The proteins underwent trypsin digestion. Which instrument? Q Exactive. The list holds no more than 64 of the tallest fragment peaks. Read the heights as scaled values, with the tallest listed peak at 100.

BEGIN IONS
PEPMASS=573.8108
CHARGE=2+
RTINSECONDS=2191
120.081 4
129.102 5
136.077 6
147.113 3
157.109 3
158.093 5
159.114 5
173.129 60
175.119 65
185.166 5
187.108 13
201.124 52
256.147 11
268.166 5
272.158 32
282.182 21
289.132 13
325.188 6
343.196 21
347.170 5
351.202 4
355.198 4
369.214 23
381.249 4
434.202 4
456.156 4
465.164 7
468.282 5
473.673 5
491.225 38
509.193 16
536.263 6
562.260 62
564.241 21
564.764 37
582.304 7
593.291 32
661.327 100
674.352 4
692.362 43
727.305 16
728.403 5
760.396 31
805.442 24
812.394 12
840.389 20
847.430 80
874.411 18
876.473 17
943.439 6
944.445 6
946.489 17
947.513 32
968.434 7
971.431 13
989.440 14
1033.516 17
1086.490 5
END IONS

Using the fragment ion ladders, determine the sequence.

With m/z 573.8108 and charge 2+, the precursor has a neutral mass of 1145.607 Da.

Start at 19.018 (water plus a proton) and follow the y series from the C-terminus:
y1 175.119: +156.101 = R
y3 347.170: +172.051 = a gap, perhaps D + G
y4 434.202: +87.032 = S
y5 491.225: +57.023 = G
y6 562.260: +71.035 = A
y7 661.327: +99.067 = V
y8 760.396: +99.069 = V
y9 847.430: +87.034 = S
y10 946.489: +99.059 = V
Delta (MH+ - last y): 200.13 = a gap, perhaps L/I + S, or T + V

That gives <gap 200.13>VSVVAGS<gap 172.051>R; these steps do not settle the rest.

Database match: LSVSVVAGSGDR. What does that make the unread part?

200.13: LS, 200.116 by calculation
172.051: GD, 172.048 by calculation
The peptide's calculated mass is 1145.604 Da.

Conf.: 0.99
Peaks accounted for:
- y1-18, 157.109
- y1-17, 158.093
- int SV-28, 159.114
- a2, 173.129
- y1, 175.119
- int SV, 187.108
- b2, 201.124
- b3-18, 282.182
- y3, 347.170
- b4-18, 369.214
- y4, 434.202
- b5-18, 468.282
- y5, 491.225
- y6, 562.260
- y7, 661.327
- y8, 760.396
- y9, 847.430
- y10, 946.489
Likely co-fragmented peptide: RDYEYLMR (2+, m/z 573.28): b4 564.241, b5 727.305, b6 840.389, y6 874.411, b7 971.431, y7 989.440